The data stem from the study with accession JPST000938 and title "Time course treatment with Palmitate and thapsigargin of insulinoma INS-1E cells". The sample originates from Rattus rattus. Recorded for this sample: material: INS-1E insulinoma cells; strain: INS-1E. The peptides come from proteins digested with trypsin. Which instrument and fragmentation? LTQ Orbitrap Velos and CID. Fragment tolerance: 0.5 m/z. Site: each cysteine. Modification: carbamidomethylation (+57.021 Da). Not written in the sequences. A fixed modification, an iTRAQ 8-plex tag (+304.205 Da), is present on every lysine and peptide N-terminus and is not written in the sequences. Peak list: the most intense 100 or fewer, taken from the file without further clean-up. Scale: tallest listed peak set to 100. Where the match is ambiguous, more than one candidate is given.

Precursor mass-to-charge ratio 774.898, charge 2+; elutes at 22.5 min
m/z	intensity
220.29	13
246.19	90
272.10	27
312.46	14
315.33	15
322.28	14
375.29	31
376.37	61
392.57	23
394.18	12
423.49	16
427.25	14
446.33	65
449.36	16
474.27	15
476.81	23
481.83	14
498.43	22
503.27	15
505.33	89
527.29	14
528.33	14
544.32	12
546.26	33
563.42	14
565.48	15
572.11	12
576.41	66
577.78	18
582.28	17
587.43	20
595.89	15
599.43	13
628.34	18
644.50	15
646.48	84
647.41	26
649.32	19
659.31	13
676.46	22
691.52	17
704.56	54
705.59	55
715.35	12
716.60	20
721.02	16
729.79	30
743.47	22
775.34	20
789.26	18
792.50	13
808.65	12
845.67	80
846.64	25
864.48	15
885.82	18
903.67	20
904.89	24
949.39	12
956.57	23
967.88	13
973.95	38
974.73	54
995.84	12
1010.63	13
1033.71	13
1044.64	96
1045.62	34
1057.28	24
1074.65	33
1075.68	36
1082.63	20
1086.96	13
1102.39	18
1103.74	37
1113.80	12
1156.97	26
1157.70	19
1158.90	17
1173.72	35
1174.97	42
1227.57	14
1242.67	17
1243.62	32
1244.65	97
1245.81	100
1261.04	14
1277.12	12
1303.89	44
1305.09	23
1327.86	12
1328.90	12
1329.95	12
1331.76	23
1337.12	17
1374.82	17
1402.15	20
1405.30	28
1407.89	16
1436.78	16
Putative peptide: AEAQAQAEAEAR
Confidence: firm
Close rivals: none
Modifications: only the fixed ones
Formula: C56[13C]7H105N20[15N]O24
Matched intensity: 46%
Bonds covered: 10 of 11
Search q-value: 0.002
What each peak is:
mz,ion
246.19,y2
375.29,y3
376.37,b1
423.49,y8^2
446.33,y4
505.33,b2
576.41,b3
587.43,y11^2
646.48,y6
647.41,y6 M+1
676.46,a4
704.56,b4
845.67,y8
846.64,y8 M+1
903.67,b6
956.57,b7-18 or y9-17
973.95,y9
974.73,b7
1044.64,y10
1045.62,y10 M+1
1103.74,b8
1157.70,b9-17
1158.90,b9-17 M+1
1173.72,y11
1174.97,b9
1303.89,b10
1305.09,b10 M+1
1374.82,b11